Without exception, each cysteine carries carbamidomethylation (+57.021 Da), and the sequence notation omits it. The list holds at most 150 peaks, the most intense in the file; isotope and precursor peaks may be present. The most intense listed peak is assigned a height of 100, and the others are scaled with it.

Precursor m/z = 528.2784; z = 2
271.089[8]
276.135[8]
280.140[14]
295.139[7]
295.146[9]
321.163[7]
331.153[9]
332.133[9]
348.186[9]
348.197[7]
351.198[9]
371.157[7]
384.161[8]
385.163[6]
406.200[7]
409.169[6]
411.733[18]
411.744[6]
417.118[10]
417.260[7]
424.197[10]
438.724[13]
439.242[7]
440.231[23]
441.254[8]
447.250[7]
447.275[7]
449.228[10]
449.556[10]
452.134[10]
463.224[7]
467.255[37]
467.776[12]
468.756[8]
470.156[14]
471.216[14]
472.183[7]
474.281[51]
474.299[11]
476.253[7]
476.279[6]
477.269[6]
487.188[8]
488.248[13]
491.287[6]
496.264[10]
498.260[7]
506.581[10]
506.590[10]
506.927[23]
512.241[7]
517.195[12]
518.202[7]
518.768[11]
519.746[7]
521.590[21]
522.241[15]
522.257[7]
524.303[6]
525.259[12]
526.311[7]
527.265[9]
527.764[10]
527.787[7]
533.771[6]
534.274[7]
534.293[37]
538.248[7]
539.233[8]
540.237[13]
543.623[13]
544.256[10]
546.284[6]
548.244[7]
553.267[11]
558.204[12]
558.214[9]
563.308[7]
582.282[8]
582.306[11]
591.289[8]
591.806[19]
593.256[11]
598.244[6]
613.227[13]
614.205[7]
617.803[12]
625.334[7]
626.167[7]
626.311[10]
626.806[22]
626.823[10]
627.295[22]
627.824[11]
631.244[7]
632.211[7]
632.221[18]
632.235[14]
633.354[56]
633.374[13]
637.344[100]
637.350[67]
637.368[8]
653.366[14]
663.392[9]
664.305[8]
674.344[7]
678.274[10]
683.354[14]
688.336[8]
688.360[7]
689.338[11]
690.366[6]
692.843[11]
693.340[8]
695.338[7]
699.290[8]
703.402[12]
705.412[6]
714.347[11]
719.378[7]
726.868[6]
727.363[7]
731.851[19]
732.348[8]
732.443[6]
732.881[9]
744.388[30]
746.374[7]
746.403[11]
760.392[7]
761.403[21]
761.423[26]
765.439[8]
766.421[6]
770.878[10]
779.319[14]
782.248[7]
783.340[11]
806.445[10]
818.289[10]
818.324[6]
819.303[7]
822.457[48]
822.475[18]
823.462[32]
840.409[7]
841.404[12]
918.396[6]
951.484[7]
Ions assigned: [(348.186, "y3"), (447.250, "y4"), (534.293, "y5"), (633.354, "y6"), (761.423, "y7"), (295.146, "b2"), (744.388, "y7-NH3"), (591.289, "b5-H2O"), (690.366, "b6-H2O")]
Top hit: FFQVSVNSK
ID confidence: 90%
Modified residues: none | Elemental formula: C49H74N12O14 | Cleavages seen: 5 of 8 | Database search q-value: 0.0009

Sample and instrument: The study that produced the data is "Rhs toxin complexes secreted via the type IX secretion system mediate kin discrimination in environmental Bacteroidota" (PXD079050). The sample under study is from Chryseobacterium nematophagum. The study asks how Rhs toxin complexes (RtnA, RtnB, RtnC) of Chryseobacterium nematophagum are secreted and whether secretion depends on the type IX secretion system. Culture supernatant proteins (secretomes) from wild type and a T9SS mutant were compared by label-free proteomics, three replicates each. Sample details: material: culture supernatant (secreted proteins); genotype: wild type; time: overnight culture; extract: TCA precipitation. The digesting enzyme was trypsin. Recorded on timsTOF HT.